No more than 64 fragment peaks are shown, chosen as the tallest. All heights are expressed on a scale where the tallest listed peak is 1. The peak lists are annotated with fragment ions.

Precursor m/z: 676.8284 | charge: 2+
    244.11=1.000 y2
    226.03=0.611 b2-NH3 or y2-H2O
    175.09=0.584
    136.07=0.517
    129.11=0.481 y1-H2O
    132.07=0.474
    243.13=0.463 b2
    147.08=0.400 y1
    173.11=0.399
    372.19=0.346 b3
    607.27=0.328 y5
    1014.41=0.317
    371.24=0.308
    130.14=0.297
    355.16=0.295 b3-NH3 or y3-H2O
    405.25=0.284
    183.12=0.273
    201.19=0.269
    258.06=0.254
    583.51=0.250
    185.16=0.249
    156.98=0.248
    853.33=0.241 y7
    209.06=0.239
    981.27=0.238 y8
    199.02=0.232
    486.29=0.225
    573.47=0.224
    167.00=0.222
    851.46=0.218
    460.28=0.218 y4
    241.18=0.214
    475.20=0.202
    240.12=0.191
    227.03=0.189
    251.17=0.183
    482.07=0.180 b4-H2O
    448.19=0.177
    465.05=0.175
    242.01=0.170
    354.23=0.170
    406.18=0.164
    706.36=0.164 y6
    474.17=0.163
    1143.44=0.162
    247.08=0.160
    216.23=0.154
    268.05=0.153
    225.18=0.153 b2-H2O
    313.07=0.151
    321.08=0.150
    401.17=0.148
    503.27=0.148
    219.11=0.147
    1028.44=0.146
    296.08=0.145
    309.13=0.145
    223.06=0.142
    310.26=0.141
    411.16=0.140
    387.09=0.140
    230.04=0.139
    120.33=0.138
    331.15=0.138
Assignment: NQEQFVFSEPK
Est. probability: 99%
PTMs: none
Source protein: Maternal embryonic leucine zipper kinase (Melk, D4A6T6)
Protein positions: 454-464
Measured neutral mass: 1351.642 Da
Residues the ladder does not order: N1-Q2, S8-E9

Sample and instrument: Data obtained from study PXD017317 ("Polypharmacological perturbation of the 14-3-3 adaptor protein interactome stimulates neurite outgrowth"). Source organism: Rattus norvegicus. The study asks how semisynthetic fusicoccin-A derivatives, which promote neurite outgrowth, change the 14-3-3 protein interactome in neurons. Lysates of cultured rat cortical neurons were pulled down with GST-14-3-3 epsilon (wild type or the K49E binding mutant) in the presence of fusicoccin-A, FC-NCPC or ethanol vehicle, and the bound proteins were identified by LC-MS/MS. Experimental condition: material: cortical neuron lysate; time: 7 days in vitro; extract: GST-14-3-3 epsilon pull-down. The digesting enzyme was trypsin. Acquisition was done on Orbitrap Fusion. Fragments were measured at unit resolution, so match them within 0.5 m/z.